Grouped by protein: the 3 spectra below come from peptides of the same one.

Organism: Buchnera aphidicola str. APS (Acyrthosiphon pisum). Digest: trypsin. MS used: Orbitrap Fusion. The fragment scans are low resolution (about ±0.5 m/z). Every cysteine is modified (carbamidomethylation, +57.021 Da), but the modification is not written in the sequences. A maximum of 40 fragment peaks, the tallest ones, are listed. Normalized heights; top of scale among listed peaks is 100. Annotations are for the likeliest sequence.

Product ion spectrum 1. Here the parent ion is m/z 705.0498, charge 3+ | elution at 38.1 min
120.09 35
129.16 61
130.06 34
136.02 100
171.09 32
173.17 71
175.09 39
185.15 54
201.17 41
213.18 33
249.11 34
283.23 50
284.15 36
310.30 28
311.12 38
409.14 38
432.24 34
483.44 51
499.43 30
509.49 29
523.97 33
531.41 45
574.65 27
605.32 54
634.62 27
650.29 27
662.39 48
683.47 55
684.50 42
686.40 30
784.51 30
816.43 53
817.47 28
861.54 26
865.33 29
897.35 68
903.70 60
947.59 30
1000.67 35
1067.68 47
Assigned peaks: {"y1 +R": 175.09, "y4 +HNG": 483.44, "y6 +SI": 683.47, "y8 +TI": 897.35, "y10 +GL": 1067.68, "b3(2+) +RST": 173.17, "b5 +IF": 605.32, "b7 +PN": 816.43, "b8 +M": 947.59, "b9(2+) +V": 523.97, "b12-H2O(2+)": 650.29, "a1": 129.16, "immonium F": 120.09, "b7 iso1": 817.47}
Matches:
  RSTIFPNMVGLTISIHNGR | 99%

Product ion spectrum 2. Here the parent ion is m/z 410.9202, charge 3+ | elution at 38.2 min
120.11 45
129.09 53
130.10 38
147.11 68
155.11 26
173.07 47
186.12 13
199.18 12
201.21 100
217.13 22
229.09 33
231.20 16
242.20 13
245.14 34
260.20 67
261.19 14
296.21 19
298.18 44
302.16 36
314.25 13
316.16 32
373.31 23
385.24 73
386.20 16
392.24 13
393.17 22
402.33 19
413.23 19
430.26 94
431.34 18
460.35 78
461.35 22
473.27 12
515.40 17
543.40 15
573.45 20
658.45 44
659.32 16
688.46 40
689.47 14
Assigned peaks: {"y1 +K": 147.11, "y2 +L": 260.20, "y3 +L": 373.31, "y4 +S": 460.35, "y5 +I": 573.45, "y6 +D": 688.46, "b2 +KG": 186.12, "b4 +PF": 430.26, "b5 +I": 543.40, "b6 +D": 658.45, "y1-H2O": 129.09, "y2-H2O": 242.20, "y7-H2O(2+)": 392.24, "b4-NH3": 413.23, "a4": 402.33, "immonium F": 120.11, "b4 iso1": 431.34, "y4 iso1": 461.35, "b6 iso1": 659.32, "y6 iso1": 689.47}
Matches:
  KGPFIDISLLK | 99%

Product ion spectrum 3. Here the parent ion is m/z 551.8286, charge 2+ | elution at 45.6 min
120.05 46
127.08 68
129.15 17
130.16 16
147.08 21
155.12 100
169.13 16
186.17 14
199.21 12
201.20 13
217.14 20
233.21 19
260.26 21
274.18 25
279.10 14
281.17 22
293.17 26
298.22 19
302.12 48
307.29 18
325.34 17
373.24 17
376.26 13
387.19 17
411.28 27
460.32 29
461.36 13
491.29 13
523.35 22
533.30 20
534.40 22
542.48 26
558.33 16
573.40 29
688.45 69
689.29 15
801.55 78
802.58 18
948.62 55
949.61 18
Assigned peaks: {"y1 +K": 147.08, "y2 +L": 260.26, "y3 +L": 373.24, "y4 +S": 460.32, "y5 +I": 573.40, "y6 +D": 688.45, "y7 +I": 801.55, "y8 +F": 948.62, "y9(2+) +P": 523.35, "b2 +GP": 155.12, "b3 +F": 302.12, "y1-H2O": 129.15, "a2": 127.08, "a3": 274.18, "a4": 387.19, "immonium F": 120.05, "y6 iso1": 689.29, "y7 iso1": 802.58, "y8 iso1": 949.61}
Matches:
  GPFIDISLLK | 99%

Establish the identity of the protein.
Small ribosomal subunit protein uS19 (rpsS, P57587).

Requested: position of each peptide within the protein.
KGPFIDISLLK (7-17), GPFIDISLLK (8-17), RSTIFPNMVGLTISIHNGR (37-55).

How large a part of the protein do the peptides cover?
Coverage: 30 of 92 residues, 33%.